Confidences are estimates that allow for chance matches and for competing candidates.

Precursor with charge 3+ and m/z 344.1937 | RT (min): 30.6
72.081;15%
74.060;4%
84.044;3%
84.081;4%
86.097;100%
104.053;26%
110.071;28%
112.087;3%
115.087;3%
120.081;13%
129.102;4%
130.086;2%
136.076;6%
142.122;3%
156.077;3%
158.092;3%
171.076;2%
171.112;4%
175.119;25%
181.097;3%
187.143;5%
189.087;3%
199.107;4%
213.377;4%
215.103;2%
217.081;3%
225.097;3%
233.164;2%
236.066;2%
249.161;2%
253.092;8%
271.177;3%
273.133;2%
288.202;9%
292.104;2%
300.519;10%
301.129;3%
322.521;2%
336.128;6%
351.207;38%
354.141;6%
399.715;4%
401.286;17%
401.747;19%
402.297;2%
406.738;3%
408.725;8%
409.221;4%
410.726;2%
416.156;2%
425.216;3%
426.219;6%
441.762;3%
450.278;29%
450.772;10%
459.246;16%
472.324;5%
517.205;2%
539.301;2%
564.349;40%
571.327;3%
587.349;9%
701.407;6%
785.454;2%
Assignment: LTDHYILR, 0.99
Modified residues: none
Calculated mass: 1029.5607 Da
Bonds covered: 7 of 7
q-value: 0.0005
Order taken from the database: none
What each peak is: 175.119 [y1], 288.202 [y2], 401.286 [y3], 564.349 [y4], 701.407 [y5], 351.207 [y5^2], 408.725 [y6^2], 459.246 [y7^2], 158.092 [y1-NH3], 271.177 [y2-NH3], 399.715 [y6-H2O^2], 187.143 [a2], 189.087 [int. TD-CO], 217.081 [int. TD], 225.097 [int. DH-CO], 253.092 [int. DH], 273.133 [int. HY-CO], 301.129 [int. HY], 336.128 [int. TDH-H2O], 354.141 [int. TDH], 416.156 [int. DHY], 517.205 [int. TDHY], 74.060 [T immonium], 86.097 [L/I immonium], 110.071 [H immonium], 112.087 [R-NH3 immonium], 136.076 [Y immonium]

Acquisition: Origin (species): Maribacter sp. MAR_2009_72. Sample conditions: strain: MAR_2009_72 (DSM 29384); material: cells; medium: HaHa_100V with 0.3 g/L casamino acids; treatment: galactose; dose: 2 g/L; time: harvest at OD600 0.25. Peptides were produced with trypsin as the protease. Recorded with HCD fragmentation (instrument: Q Exactive HF).